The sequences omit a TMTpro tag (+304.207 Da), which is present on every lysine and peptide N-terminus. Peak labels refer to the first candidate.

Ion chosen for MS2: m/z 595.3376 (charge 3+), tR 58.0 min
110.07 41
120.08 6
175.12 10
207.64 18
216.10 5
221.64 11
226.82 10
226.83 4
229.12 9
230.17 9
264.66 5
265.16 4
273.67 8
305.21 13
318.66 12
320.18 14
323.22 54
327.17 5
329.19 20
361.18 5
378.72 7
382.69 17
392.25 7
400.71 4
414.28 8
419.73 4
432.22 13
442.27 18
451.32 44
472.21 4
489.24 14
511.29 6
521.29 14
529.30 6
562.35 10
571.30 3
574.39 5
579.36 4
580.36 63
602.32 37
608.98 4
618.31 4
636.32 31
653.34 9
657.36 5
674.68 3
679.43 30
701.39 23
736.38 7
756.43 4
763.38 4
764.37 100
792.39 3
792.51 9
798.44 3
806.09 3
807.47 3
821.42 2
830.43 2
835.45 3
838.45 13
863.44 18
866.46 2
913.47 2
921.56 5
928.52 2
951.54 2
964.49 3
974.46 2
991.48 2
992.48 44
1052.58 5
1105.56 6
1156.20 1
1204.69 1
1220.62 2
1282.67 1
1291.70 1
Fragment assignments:
int VE: 229.12
whole tag: 305.21
b1: 392.25
y1: 451.32
b2: 521.29
y2-H2O: 562.35
y2: 580.36
b3-H2O: 618.31
b3: 636.32
y3: 679.43
a4: 736.38
b4: 764.37
y4: 792.51
a5: 835.45
b5: 863.44
y5: 921.56
a6: 964.49
b6: 992.48
b7: 1105.56
Top hit: SEDQVELVEK (confidence 99%)
Chemical formula: C65[13C]14H132N14[15N]4O27
Theoretical neutral mass: 1782.9860 Da
Precursor error: +2.8 ppm
Cleavages seen: 9 of 9
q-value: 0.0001
Observed mass: 1782.991 Da
Stretches of unproven order: none

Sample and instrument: Enzymatic digestion was performed using trypsin. Data acquired on Orbitrap Fusion Lumos.